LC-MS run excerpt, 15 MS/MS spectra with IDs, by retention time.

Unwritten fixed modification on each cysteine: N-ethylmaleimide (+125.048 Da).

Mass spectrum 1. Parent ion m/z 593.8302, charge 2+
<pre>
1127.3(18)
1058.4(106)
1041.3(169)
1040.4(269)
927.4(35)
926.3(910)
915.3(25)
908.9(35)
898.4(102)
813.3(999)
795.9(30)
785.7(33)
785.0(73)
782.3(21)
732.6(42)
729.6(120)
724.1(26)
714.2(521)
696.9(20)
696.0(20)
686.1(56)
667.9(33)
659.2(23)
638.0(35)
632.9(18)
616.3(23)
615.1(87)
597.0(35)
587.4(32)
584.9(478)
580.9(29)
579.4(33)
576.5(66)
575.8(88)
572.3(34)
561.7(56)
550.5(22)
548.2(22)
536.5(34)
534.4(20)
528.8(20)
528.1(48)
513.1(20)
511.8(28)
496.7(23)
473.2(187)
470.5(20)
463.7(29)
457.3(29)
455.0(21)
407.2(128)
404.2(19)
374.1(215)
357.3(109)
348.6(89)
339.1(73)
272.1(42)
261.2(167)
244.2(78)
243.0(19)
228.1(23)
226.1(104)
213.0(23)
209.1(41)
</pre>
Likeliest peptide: RDANASVVLNK
Conf.: 99%
Modifications: none; Molecular formula: C49H87N17O17; Theoretical neutral mass: 1185.6466 Da; Backbone bonds with an ion: 7 of 10; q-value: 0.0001
Fragment ions: 813.3 (b8), 926.3 (b9), 714.2 (b7), 584.9 (precursor-18^2), 1040.4 (b10), 374.1 (y3), 473.2 (y4), 1041.3 (b10 isotope), 261.2 (y2), 407.2 (b8^2), 898.4 (a9 or y9-17), 348.6 (b7-18^2), 615.1 (b6), 528.1 (b5), 272.1 (b2), 927.4 (b9 isotope), 572.3 (y5), 915.3 (y9), 616.3 (b6 isotope), 243.0 (y2-18)

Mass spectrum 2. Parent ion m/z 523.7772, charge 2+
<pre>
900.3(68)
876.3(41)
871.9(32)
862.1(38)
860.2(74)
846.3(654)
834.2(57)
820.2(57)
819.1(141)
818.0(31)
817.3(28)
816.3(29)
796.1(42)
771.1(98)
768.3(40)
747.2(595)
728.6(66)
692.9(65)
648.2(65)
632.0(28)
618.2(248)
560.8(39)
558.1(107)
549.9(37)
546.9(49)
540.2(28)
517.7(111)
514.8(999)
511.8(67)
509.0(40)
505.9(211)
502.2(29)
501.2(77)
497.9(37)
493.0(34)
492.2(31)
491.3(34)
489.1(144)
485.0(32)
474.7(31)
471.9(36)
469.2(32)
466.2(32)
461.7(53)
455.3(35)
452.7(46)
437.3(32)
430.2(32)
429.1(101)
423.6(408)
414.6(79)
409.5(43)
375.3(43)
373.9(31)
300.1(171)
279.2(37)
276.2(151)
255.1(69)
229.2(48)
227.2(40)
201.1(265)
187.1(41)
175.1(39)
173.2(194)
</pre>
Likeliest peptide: SLVEENVTR
Conf.: 99%
Modifications: none; Molecular formula: C43H75N13O17; Theoretical neutral mass: 1045.5404 Da; Backbone bonds with an ion: 6 of 8; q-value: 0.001
Fragment ions: 514.8 (precursor-18^2), 846.3 (y7), 747.2 (y6), 423.6 (y7^2), 201.1 (b2), 618.2 (y5), 173.2 (a2), 300.1 (b3), 276.2 (y2), 489.1 (y4), 558.1 (b5), 429.1 (b4), 771.1 (b7), 175.1 (y1), 430.2 (b4 isotope), 540.2 (b5-18)

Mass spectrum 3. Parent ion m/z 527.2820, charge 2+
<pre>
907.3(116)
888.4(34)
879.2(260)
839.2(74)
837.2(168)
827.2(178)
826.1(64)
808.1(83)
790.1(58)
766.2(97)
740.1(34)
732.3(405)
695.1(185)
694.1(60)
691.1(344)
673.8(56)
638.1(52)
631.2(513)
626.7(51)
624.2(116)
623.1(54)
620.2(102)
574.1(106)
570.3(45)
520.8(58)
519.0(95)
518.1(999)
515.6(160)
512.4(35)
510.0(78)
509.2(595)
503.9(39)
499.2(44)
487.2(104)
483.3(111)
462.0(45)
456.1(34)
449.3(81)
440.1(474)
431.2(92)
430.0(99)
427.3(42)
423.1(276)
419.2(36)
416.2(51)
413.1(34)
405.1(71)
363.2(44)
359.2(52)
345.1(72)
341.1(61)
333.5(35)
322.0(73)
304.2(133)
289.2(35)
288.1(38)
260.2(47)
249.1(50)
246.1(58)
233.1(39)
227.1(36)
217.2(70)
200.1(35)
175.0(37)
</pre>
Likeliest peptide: SSFTGSAAVVK
Conf.: 99%
Modifications: none; Molecular formula: C46H76N12O16; Theoretical neutral mass: 1052.5502 Da; Backbone bonds with an ion: 9 of 10; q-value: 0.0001
Fragment ions: 518.1 (precursor-18^2), 631.2 (y7), 440.1 (y9^2), 732.3 (y8), 691.1 (b8-18), 423.1 (b4), 879.2 (y9), 907.3 (b10), 574.1 (y6), 487.2 (y5), 620.2 (b7-18), 808.1 (b9), 322.0 (b3), 345.1 (y3), 405.1 (b4-18), 790.1 (b9-18), 246.1 (y2), 638.1 (b7), 416.2 (y4), 462.0 (b5-18), 175.0 (b2)

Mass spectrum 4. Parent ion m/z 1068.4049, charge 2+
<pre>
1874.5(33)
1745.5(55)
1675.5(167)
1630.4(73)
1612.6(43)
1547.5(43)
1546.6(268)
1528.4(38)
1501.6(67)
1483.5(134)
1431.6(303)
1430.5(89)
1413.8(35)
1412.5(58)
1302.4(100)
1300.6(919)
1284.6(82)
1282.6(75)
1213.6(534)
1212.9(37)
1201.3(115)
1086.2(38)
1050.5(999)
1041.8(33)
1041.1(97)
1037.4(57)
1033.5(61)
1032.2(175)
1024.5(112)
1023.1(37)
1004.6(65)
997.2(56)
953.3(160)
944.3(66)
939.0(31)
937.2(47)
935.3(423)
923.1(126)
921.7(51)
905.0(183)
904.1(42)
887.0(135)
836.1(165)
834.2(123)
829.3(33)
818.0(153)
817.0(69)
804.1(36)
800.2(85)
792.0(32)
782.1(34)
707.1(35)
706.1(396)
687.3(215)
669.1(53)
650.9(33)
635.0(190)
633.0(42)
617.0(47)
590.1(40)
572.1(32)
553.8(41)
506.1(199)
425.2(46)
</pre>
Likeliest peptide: ETTEEDMSYDTQAEDEDK
Conf.: 99%
Modifications: none; Molecular formula: C84H126N20O43S; Theoretical neutral mass: 2134.8008 Da; Backbone bonds with an ion: 14 of 17; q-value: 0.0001
Fragment ions: 1050.5 (y9), 1300.6 (y11), 1213.6 (y10), 935.3 (y8), 706.1 (y6), 1431.6 (y12), 1546.6 (y13), 687.3 (b6-18), 506.1 (y4), 635.0 (y5), 905.0 (b8-18), 1032.2 (y9-18), 1675.5 (y14), 836.1 (b7), 953.3 (y16^2), 818.0 (b7-18), 1483.5 (b13-18), 923.1 (b8), 834.2 (y7), 1201.3 (b10), 1302.4 (b11), 1430.5 (b12), 1282.6 (y11-18), 1630.4 (b14), 1501.6 (b13), 944.3 (y16-18^2), 1412.5 (b12-18), 1745.5 (b15), 617.0 (y5-18), 1547.5 (y13 isotope), 1612.6 (b14-18), 590.1 (b5), 1528.4 (y13-18), 1086.2 (b9), 707.1 (y6 isotope), 650.9 (y11^2), 1874.5 (b16), 829.3 (y14-18^2), 572.1 (b5-18)

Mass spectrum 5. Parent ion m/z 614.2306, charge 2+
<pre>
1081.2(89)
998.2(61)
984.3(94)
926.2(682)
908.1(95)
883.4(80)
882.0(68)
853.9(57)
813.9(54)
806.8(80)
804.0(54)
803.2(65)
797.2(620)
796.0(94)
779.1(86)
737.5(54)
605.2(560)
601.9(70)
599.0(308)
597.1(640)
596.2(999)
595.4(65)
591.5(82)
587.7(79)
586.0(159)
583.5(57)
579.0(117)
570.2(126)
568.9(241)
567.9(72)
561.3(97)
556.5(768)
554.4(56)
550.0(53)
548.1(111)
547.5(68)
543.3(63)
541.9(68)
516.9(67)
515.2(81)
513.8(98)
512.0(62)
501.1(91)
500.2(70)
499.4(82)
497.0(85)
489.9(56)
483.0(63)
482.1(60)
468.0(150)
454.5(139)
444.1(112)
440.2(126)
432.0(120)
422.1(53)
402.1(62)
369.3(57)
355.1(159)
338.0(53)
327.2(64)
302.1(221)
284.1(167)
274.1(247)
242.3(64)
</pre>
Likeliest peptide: DWECHCGK
Conf.: 99%
Modifications: only the fixed ones; Molecular formula: C52H70N14O17S2; Theoretical neutral mass: 1226.4485 Da; Backbone bonds with an ion: 5 of 7; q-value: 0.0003
Fragment ions: 556.5 (y7^2), 926.2 (y6), 797.2 (y5), 605.2 (precursor-18^2), 274.1 (a2), 302.1 (b2), 284.1 (b2-18), 454.5 (y6-18^2), 432.0 (y3), 1081.2 (b7)

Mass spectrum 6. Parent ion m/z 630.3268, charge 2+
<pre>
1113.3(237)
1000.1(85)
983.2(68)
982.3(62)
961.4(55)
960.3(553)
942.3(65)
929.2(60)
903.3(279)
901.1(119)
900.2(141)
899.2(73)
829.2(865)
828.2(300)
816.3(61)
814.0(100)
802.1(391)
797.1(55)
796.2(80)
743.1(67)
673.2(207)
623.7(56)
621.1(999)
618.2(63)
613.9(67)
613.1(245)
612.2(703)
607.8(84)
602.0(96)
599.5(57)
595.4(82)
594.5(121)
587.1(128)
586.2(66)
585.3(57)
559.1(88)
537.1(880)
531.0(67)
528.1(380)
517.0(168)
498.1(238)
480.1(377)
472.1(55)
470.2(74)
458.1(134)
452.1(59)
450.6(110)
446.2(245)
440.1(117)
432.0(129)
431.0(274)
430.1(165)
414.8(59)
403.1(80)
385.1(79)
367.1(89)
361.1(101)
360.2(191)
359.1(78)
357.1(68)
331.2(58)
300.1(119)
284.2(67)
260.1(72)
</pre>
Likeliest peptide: ADLGTENLDALK
Conf.: 99%
Modifications: none; Molecular formula: C53H90N14O21; Theoretical neutral mass: 1258.6405 Da; Backbone bonds with an ion: 10 of 11; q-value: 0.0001
Fragment ions: 621.1 (precursor-18^2), 537.1 (y10^2), 960.3 (y9), 802.1 (y7), 528.1 (y10-18^2), 903.3 (y8), 446.2 (y4), 1113.3 (b11), 673.2 (y6), 430.1 (a5), 458.1 (b5), 587.1 (b6), 440.1 (b5-18), 559.1 (y5), 1000.1 (b10), 796.2 (b8-18), 260.1 (y2), 983.2 (b10-17), 357.1 (b4), 942.3 (y9-18), 982.3 (b10-18), 929.2 (b9), 452.1 (y8^2), 331.2 (y3), 961.4 (y9 isotope)

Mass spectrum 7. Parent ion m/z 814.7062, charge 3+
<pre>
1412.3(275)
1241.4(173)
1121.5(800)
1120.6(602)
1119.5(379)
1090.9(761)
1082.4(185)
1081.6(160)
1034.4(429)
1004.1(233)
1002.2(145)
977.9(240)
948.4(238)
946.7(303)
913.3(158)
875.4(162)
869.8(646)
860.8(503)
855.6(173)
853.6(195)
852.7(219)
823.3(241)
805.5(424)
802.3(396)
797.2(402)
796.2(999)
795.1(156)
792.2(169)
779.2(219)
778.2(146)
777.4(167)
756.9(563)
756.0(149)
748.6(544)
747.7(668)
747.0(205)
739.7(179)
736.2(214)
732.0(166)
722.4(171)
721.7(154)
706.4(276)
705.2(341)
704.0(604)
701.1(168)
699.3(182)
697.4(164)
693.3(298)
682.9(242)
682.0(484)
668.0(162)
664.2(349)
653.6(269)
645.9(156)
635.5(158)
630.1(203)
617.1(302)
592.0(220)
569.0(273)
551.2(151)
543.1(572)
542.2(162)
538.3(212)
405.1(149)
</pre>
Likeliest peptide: IAEAYHYTSEDESGNASELLSR
Conf.: 90%
Modifications: none; Molecular formula: C103H156N28O41; Theoretical neutral mass: 2441.0983 Da; Backbone bonds with an ion: 7 of 21; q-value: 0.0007
Fragment ions: 1090.9 (b20^2), 747.7 (y14^2), 869.8 (b16^2), 704.0 (y6 or y13^2), 860.8 (b16-18^2), 1034.4 (b19^2), 617.1 (y5), 977.9 (b18^2), 739.7 (b13-18^2), 777.4 (b14^2), 913.3 (b17^2)

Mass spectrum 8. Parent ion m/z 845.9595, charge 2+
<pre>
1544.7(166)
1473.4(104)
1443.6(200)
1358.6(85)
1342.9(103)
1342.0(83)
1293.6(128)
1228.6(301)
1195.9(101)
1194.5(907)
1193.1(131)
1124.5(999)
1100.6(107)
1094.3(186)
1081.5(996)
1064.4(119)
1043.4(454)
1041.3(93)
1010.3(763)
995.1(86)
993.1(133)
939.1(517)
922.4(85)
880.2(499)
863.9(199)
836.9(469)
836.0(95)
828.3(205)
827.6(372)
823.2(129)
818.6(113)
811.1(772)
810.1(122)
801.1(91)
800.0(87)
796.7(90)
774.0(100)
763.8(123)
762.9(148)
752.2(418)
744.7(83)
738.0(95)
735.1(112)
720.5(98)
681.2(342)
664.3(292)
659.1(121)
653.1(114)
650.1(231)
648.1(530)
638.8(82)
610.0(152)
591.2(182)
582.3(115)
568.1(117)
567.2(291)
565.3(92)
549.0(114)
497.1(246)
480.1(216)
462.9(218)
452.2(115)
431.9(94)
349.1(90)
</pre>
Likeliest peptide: VAINVIAAQYGQNTTK
Conf.: 99%
Modifications: none; Molecular formula: C74H123N21O24; Theoretical neutral mass: 1689.9050 Da; Backbone bonds with an ion: 12 of 15; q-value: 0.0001
Fragment ions: 1081.5 (y10), 1194.5 (y11), 811.1 (y7), 1010.3 (y9), 648.1 (y6), 939.1 (y8), 880.2 (b9), 836.9 (precursor-18^2), 1043.4 (b10), 752.2 (b8), 681.2 (b7), 1228.6 (b12), 664.3 (b7-17), 497.1 (b5), 462.9 (y4), 480.1 (b5-17), 1443.6 (b14), 591.2 (y5), 1544.7 (b15), 610.0 (b6), 1293.6 (y12), 1064.4 (y10-17), 582.3 (a6), 1100.6 (b11), 349.1 (y3)

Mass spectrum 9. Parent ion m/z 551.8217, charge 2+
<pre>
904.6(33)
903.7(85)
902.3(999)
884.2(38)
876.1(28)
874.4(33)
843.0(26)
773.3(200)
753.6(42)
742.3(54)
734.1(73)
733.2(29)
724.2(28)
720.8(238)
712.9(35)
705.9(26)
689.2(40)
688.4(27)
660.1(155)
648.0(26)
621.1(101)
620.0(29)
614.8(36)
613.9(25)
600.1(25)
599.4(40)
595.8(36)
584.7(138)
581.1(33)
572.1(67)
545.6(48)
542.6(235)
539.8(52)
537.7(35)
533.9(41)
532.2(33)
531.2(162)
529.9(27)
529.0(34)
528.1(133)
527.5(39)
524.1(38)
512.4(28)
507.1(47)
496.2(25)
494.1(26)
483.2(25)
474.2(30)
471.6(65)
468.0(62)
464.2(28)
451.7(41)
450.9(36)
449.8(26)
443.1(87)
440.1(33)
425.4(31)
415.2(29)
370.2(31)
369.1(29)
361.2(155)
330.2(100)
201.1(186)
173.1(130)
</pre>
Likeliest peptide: TVEIEGITLK
Conf.: 99%
Modifications: none; Molecular formula: C49H87N11O17; Theoretical neutral mass: 1101.6281 Da; Backbone bonds with an ion: 6 of 9; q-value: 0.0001
Fragment ions: 902.3 (y8), 542.6 (precursor-18^2), 773.3 (y7), 201.1 (b2), 531.2 (y5), 660.1 (y6), 361.2 (y3), 173.1 (a2), 330.2 (b3), 443.1 (b4), 572.1 (b5), 742.3 (b7), 532.2 (y5 isotope), 474.2 (y4), 724.2 (b7-18)

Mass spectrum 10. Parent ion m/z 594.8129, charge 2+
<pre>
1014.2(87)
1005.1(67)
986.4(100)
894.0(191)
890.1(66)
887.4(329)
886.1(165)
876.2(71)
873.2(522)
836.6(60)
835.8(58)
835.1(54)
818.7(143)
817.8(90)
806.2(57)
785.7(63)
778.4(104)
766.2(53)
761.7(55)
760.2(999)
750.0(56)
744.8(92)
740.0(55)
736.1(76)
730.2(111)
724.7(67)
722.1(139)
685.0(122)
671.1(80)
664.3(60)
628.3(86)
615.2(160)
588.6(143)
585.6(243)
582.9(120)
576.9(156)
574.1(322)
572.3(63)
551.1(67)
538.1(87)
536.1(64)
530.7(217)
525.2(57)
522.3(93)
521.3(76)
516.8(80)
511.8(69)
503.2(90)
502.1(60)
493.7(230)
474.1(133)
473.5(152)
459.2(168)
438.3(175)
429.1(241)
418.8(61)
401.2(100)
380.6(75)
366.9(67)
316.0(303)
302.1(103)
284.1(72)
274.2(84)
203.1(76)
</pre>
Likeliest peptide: MAILWDGQVR
Conf.: 99%
Modifications: none; Molecular formula: C53H85N15O14S; Theoretical neutral mass: 1187.6121 Da; Backbone bonds with an ion: 7 of 9; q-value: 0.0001
Fragment ions: 760.2 (y6), 873.2 (y7), 574.1 (y5), 316.0 (b3), 585.6 (precursor-18^2), 429.1 (b4), 493.7 (y8^2), 459.2 (y4), 615.2 (b5), 730.2 (b6), 986.4 (y8), 401.2 (a4), 1014.2 (b9), 274.2 (y2), 380.6 (y6^2)

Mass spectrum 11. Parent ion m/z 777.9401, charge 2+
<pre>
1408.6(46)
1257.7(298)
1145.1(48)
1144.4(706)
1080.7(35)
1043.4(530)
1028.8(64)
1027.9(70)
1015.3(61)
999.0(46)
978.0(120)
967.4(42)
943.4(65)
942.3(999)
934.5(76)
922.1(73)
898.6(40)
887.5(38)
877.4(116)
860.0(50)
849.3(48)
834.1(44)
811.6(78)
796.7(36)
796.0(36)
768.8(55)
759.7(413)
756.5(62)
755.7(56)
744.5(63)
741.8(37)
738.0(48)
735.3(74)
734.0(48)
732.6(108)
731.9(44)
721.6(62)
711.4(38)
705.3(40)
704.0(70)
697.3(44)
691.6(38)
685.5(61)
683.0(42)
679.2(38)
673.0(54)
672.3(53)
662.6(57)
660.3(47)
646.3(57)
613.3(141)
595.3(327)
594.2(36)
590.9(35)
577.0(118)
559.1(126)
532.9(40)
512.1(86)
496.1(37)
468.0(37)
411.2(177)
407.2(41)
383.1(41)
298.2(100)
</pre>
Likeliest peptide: SPIITTPIAQLSGEK
Conf.: 99%
Modifications: none; Molecular formula: C69H119N17O23; Theoretical neutral mass: 1553.8665 Da; Backbone bonds with an ion: 6 of 14; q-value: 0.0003
Fragment ions: 942.3 (y9), 1144.4 (y11), 1043.4 (y10), 595.3 (b6-18), 1257.7 (y12), 411.2 (b4), 613.3 (b6), 877.4 (b9-17), 732.6 (y7), 298.2 (b3), 512.1 (b5), 943.4 (y9 isotope), 1408.6 (b14), 383.1 (a4)

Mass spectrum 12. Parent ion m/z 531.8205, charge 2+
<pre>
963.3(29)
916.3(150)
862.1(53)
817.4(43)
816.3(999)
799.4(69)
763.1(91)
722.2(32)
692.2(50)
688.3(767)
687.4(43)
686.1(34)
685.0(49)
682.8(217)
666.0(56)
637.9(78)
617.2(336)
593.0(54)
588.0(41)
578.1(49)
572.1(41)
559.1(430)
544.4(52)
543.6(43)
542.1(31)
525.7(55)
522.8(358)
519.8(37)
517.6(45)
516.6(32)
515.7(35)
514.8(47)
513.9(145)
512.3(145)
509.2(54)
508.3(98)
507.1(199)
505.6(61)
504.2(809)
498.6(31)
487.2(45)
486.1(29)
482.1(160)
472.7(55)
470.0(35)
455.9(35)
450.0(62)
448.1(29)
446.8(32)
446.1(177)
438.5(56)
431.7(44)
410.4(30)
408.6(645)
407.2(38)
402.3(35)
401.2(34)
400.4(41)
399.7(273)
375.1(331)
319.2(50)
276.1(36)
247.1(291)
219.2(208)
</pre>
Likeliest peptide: VFQALPFLK
Conf.: 99%
Modifications: none; Molecular formula: C54H83N11O11; Theoretical neutral mass: 1061.6274 Da; Backbone bonds with an ion: 7 of 8; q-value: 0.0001
Fragment ions: 816.3 (y7), 504.2 (y4), 688.3 (y6), 408.6 (y7^2), 559.1 (b5), 522.8 (precursor-18^2), 617.2 (y5), 375.1 (b3), 247.1 (b2), 219.2 (a2), 446.1 (b4), 482.1 (y8^2), 916.3 (b8), 799.4 (y7-17), 487.2 (y4-17), 817.4 (y7 isotope), 407.2 (y3), 542.1 (b5-17), 963.3 (y8)

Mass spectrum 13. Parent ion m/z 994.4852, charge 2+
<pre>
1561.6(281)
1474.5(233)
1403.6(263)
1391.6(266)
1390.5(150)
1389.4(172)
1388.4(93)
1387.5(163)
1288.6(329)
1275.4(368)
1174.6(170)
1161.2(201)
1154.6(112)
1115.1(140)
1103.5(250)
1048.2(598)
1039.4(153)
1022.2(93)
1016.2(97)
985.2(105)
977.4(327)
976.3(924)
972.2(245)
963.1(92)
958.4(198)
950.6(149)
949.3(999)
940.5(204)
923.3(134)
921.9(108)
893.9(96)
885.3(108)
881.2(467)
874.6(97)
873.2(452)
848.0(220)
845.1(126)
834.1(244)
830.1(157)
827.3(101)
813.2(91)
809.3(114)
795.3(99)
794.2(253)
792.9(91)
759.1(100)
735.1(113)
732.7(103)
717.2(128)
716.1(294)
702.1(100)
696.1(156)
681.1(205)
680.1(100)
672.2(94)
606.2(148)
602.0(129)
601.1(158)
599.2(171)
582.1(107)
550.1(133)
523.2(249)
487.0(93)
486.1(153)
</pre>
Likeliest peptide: LISLSAQNLVDCSNEEK
Conf.: 99%
Modifications: only the fixed ones; Molecular formula: C83H138N22O32S; Theoretical neutral mass: 1986.9568 Da; Backbone bonds with an ion: 10 of 16; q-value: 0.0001; Source protein: Cathepsin S (Ctss, O70370); Protein's organism: Mus musculus
Fragment ions: 949.3 (y7), 1048.2 (y8), 881.2 (y15^2), 1275.4 (y10), 1561.6 (y13), 1403.6 (y11), 834.1 (y6), 1474.5 (y12), 940.5 (b9), 1161.2 (y9), 1039.4 (b10), 486.1 (a5), 606.2 (y5), 1154.6 (b11), 827.3 (b8)

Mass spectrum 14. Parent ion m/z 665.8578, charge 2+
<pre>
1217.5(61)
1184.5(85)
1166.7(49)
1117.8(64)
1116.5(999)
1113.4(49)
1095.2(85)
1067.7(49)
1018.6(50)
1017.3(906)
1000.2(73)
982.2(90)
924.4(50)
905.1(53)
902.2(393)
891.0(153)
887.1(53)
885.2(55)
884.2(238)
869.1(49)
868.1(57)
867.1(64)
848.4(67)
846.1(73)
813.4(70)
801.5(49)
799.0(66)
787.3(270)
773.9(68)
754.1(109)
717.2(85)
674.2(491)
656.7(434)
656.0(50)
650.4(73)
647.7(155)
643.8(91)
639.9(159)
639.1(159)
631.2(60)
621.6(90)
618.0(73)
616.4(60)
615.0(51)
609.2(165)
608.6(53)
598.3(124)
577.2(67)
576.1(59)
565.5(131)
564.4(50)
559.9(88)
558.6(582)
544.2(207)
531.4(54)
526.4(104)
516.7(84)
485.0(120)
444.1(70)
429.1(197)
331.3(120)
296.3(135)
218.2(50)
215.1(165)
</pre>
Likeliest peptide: LTVDDIDDILAK
Conf.: 99%
Modifications: none; Molecular formula: C58H99N13O22; Theoretical neutral mass: 1329.7028 Da; Backbone bonds with an ion: 10 of 11; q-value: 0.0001
Fragment ions: 1116.5 (y10), 1017.3 (y9), 558.6 (y10^2), 674.2 (y6), 656.7 (precursor-18^2), 902.2 (y8), 787.3 (y7), 544.2 (b5), 429.1 (b4), 609.2 (y11^2), 215.1 (b2), 296.3 (b3-18), 331.3 (y3), 754.1 (b7-18), 982.2 (b9-18), 1184.5 (b11), 444.1 (y4), 1217.5 (y11), 887.1 (b8), 218.2 (y2), 1113.4 (b10)

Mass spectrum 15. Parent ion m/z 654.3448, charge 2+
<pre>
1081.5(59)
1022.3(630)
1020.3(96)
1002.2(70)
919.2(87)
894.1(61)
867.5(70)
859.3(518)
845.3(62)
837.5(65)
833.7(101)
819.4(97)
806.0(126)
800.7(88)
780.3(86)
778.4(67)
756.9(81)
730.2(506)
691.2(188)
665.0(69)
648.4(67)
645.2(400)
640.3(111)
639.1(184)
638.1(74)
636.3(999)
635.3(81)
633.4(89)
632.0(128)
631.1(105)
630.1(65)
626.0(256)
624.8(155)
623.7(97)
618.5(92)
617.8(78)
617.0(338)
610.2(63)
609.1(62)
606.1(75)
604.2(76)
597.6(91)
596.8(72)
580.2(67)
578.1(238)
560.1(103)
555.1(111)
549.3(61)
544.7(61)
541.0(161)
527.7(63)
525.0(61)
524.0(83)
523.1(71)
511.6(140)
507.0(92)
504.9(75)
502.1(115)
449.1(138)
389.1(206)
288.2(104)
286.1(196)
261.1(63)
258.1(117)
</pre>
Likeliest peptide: DGLYELDLTLR
Conf.: 99%
Modifications: none; Molecular formula: C58H94N14O20; Theoretical neutral mass: 1306.6769 Da; Backbone bonds with an ion: 8 of 10; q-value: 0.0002
Fragment ions: 1022.3 (y8), 859.3 (y7), 730.2 (y6), 645.2 (precursor-18^2), 617.0 (y5), 578.1 (b5), 389.1 (y3), 286.1 (b3), 691.2 (b6), 511.6 (y8^2), 449.1 (b4), 258.1 (a3), 502.1 (y4), 288.2 (y2), 560.1 (b5-18), 1020.3 (b9), 919.2 (b8), 596.8 (y10^2), 1002.2 (b9-18)

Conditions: The peptides come from proteins digested with trypsin. Tandem mass spectra were obtained on Orbitrap Fusion Lumos by means of CID fragmentation. Fragment m/z values are accurate only to about 0.5.